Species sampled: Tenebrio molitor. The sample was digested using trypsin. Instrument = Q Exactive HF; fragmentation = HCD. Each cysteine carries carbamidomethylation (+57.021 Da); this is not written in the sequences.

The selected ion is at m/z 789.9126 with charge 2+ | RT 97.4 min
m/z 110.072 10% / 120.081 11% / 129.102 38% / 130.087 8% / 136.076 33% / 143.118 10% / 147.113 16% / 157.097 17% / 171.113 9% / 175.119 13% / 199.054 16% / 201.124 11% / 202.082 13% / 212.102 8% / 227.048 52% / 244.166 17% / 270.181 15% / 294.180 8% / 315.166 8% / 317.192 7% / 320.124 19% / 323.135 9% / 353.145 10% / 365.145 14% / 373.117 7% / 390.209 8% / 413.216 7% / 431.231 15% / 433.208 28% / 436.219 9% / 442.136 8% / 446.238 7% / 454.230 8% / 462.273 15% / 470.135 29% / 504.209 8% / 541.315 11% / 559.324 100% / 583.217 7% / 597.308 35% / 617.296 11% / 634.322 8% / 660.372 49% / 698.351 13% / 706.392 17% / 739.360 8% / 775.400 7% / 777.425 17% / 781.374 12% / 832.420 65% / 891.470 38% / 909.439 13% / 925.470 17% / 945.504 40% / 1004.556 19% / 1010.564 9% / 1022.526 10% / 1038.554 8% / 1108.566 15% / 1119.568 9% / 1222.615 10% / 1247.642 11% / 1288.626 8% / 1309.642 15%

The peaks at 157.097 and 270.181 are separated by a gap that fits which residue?
The match is leucine or isoleucine (L/I): gap 113.084, residue mass 113.084.

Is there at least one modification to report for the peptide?
No, nothing to report.

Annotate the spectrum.
147.113 → y1 +K
294.180 → y2 +F
462.273 → y4 +PA
559.324 → y5 +P
660.372 → y6 +T
775.400 → y7 +D
832.420 → y8 +G
945.504 → y9 +I
1108.566 → y10 +Y
1222.615 → y11 +N
1309.642 → y12 +S
157.097 → b2 +GV
270.181 → b3 +I
634.322 → b6 +SNY
130.087 → y1-NH3
454.230 → b5-NH3
617.296 → b6-NH3
129.102 → a2
143.118 → internal IG-CO
171.113 → internal IG
201.124 → internal IS
202.082 → internal SN
315.166 → internal ISN
365.145 → internal SNY
413.216 → internal PPAF
120.081 → imm. F
136.076 → imm. Y

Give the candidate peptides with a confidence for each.
GVISNYIGDTPPAFK - 99%

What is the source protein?
C2HC/C3H-type domain-containing protein (GEV33_003076, A0A8J6LEC7), residues 53 to 67.

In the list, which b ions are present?
b2, b3 and b6.

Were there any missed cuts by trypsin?
No, none.